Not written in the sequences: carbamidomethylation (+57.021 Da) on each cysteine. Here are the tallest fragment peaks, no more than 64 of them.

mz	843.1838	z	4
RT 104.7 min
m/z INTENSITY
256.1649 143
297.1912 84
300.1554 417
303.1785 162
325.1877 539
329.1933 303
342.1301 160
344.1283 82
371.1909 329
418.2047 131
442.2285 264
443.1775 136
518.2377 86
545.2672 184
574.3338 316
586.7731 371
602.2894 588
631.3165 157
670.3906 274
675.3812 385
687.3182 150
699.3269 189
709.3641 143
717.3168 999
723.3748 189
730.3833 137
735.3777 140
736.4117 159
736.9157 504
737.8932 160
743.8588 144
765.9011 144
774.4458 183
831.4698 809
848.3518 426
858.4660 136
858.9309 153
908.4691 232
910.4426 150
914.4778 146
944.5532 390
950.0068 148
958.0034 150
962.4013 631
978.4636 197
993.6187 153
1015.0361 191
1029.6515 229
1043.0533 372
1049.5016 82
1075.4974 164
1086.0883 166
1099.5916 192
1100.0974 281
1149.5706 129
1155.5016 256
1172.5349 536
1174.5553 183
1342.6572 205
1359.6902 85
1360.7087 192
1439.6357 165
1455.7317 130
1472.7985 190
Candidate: ADLAALATVASEHEVTHVVLGLPLNMDGSEGPR (confidence 99%)
Modifications: none
Chemical formula: C145H237N41O49S
Precursor error: +0.8 ppm
Share of listed intensity explained: 50%
Cleavages seen: 16 of 32
Taxon: Myxococcus xanthus
Precursor neutral mass: 3368.706 Da
Order taken from the database: A1-L3, L6-H17, S29-E30, G31-R33
Ions assigned:
256.1649  int(LAA)
300.1554  b3
325.1877  int(PLN)
329.1933  y3
371.1909  b4
442.2285  b5
545.2672  y5
586.7731  y11²⁺
602.2894  y6
717.3168  y7
848.3518  y8
858.9309  b17²⁺
908.4691  b18²⁺
958.0034  b19²⁺
962.4013  y9
1043.0533  b21²⁺
1075.4974  y10
1099.5916  b22²⁺
1100.0974  b22²⁺ M+1
1155.5016  y11-NH3
1172.5349  y11
1342.6572  y13
1455.7317  y14

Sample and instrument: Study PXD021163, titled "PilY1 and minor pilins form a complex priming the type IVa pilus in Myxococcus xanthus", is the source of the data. The sample was sourced from Myxococcus xanthus DK 1622. Experimental condition: strain: DK1622 derivative. Proteins were proteolysed with trypsin. Acquisition was done on Q Exactive.